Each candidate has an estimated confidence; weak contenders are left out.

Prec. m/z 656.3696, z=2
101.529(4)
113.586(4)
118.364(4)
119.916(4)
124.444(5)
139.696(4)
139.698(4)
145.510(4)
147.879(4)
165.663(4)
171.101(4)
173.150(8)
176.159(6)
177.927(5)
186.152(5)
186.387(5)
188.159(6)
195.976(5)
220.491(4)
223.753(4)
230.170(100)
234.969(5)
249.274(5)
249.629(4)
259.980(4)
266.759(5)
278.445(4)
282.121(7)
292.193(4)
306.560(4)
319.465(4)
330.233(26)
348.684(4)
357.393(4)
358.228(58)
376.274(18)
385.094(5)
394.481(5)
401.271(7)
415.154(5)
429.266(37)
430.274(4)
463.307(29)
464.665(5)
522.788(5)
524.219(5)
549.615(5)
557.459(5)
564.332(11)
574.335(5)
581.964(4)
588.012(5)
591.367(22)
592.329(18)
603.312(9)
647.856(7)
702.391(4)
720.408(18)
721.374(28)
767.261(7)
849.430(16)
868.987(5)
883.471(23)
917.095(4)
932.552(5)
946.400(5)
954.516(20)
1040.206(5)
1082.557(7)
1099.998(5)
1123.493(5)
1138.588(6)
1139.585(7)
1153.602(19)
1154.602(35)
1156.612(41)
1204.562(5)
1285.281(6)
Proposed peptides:
1) [+229.1629]-QAYEQSK[+229.1629] (prob. 99%)
Modifications: a TMT 6/10/11-plex tag on the N-terminus and a TMT 6/10/11-plex tag on K7
Chemical formula: C52[13C]8H96N12[15N]2O18
Calculated mass: 1310.7236 Da
Error: +0.8 ppm
Share of listed intensity explained: 54%
Bond coverage: 6 of 6
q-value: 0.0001
Source protein: Nebulin (Neb, A0A571BF58)
Location: 1817-1823
Stretches of unproven order: none
Interpreted peaks: y1+ = 376.274; y2+ = 463.307; y3+ = 591.367; y4+ = 720.408; y5+ = 883.471; y6+ = 954.516; b1+ = 358.228; b2+ = 429.266; b3+ = 592.329; b4+ = 721.374; b5+ = 849.430; y4-H2O+ = 702.391; a1+ = 330.233; a2+ = 401.271; a3+ = 564.332; parent-NH3++ = 647.856; tag ion = 230.170; b2+ isotope = 430.274

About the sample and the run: Sample species: Mus musculus. Experimental condition: strain: C57BL/6 background; material: tibialis anterior muscle; health: mixed: healthy and Duchenne muscular dystrophy models; time: 80 weeks of age; multiplexed genotypes: wild type, mdx, mdx52 (3 mice each). Protease used: trypsin. Mass spectrometer Q Exactive, fragmentation HCD.